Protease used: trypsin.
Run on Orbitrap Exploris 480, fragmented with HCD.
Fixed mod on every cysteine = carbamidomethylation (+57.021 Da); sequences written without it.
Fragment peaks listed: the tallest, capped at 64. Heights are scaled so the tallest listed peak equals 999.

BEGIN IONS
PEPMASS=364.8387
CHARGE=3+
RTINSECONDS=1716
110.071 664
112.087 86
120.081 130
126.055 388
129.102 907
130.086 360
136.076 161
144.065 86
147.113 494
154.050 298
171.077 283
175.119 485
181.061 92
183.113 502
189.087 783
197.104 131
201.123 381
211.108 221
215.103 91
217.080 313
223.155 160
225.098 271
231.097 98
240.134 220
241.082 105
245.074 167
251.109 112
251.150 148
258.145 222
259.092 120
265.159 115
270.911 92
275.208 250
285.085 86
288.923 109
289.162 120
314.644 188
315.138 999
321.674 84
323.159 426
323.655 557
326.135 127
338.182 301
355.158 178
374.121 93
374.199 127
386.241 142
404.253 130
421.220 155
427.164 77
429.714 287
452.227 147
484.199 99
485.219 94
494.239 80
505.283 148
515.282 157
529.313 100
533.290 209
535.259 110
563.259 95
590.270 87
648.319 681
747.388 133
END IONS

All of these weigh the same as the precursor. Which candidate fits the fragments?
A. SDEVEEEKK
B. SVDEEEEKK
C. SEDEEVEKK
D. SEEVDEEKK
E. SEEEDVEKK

It's D: SEEVDEEKK. Matched b and y ion counts: 4 for A, 4 for B, 4 for C, 8 for D and 6 for E.

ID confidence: 0.99
What each peak is: y1-H2O = 129.102; y1-NH3 = 130.086; y1 = 147.113; a2 = 189.087; b2 = 217.080; y4-H2O^2+ = 258.145; y2 = 275.208; int. DEE = 374.121; y6^2+ = 374.199; y3-H2O = 386.241; y3 = 404.253; y7-H2O^2+ = 429.714; y8-H2O^2+ = 494.239; y4-H2O = 515.282; y4 = 533.290; y5 = 648.319; y6 = 747.388